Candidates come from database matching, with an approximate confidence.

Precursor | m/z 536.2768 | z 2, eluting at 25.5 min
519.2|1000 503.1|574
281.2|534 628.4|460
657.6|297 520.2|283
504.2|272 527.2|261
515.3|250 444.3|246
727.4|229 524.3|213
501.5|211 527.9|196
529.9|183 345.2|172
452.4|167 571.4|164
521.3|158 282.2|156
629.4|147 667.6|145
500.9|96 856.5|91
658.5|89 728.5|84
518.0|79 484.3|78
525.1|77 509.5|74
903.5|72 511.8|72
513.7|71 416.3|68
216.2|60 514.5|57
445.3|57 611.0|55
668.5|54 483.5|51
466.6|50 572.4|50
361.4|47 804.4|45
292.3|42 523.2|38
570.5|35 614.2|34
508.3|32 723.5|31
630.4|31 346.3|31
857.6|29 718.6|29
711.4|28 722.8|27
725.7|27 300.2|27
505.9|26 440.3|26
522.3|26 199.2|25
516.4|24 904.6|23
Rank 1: [Carbamidomethyl]-TGEVGPLGER
Confidence in the match: more likely than not
Close rivals: none close
What each peak is: {"y6+": 628.4, "precursor-H2O++": 527.2, "b4+": 444.3, "y7+": 727.4, "b3+": 345.2, "y5+": 571.4, "y6+ M+1": 629.4, "y8+": 856.5, "y7+ M+1": 728.5, "a4+": 416.3, "b2+": 216.2, "b4+ M+1": 445.3, "y5+ M+1": 572.4, "y3+": 361.4, "y8+ M+1": 857.6, "b7+": 711.4}

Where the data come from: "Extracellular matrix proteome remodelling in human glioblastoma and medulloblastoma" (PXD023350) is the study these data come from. Sample origin: Homo sapiens. Proteolysis: trypsin. The measurements used LTQ Orbitrap Velos as the mass spectrometer and CID for fragmentation. Low-resolution MS/MS; allow 0.5 m/z on fragment masses.